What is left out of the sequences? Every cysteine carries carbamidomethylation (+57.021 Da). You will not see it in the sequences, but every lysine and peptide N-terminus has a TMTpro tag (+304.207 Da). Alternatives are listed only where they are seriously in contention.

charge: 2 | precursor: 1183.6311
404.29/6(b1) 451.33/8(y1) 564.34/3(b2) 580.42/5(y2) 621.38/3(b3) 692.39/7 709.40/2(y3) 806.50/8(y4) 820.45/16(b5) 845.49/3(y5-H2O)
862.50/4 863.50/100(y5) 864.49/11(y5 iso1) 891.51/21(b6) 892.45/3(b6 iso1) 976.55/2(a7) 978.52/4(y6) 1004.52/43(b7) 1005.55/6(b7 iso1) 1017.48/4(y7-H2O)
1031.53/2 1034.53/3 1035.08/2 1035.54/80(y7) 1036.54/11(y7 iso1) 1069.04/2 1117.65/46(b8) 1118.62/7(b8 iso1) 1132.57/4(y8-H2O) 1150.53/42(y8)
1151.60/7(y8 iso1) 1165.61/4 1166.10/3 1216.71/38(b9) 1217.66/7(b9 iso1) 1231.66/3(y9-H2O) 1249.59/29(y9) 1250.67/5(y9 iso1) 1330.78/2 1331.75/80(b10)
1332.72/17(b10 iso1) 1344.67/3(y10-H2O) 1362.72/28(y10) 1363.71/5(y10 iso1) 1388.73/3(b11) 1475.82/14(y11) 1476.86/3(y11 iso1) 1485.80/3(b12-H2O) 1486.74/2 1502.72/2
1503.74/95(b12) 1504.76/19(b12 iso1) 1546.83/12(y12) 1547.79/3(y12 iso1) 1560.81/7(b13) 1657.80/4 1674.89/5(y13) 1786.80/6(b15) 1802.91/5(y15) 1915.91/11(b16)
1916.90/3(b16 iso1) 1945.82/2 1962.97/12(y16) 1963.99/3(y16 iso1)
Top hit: VCGAQALLVDGDGPEEK (confident)
Mods: only the fixed ones
Chemical formula: C89[13C]14H170N22[15N]4O34S
Calculated monoisotopic mass: 2365.2445 Da
Intensity explained: 96%
Protein match: RNA polymerase-binding protein RbpA (rbpA, A0A291Q373)
Location: 58-74
Protein's organism: Streptomyces formicae
Observed mass: 2365.248 Da
Residues whose order the peaks leave open: none

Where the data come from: The biological source of the sample is Streptomyces formicae. The sample: material: whole-cell biomass; medium: SFM agar; time: 5 days growth. The digest was prepared with trypsin. Spectra were acquired by CID fragmentation; the instrument was Orbitrap Eclipse. Fragment tolerance: 0.5 m/z.